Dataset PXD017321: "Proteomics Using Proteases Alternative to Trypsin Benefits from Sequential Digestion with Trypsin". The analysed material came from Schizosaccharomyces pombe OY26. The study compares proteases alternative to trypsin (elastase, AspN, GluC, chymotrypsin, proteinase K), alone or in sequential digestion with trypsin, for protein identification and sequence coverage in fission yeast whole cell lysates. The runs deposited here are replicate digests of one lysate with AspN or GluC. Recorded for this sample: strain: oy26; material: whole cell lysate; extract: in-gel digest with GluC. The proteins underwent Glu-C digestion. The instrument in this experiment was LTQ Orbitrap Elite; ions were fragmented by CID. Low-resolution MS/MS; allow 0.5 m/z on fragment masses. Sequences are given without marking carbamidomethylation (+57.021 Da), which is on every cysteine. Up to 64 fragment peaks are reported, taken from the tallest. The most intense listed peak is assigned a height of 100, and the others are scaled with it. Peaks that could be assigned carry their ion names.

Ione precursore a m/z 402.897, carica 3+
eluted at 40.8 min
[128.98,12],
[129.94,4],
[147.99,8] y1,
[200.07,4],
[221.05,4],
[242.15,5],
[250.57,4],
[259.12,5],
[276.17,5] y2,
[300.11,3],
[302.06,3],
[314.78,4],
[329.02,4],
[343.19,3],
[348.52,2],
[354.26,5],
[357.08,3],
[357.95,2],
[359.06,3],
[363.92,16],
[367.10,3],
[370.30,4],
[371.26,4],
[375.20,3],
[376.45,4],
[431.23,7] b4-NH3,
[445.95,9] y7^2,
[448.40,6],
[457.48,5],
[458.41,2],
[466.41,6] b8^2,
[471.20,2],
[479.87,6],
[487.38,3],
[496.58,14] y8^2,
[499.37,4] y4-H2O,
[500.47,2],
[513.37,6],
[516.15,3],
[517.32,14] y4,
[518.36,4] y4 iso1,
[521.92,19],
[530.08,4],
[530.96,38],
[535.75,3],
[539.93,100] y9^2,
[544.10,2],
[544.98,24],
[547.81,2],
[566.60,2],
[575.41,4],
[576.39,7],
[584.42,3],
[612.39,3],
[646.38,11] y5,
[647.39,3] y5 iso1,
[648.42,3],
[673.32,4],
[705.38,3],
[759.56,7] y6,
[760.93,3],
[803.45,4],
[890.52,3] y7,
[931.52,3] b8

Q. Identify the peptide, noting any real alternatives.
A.
  KSTMLEKIKE, 99%

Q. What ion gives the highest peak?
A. m/z 539.93 is labelled y9^2, which refers to the last 9 residues (STMLEKIKE), charge 2+.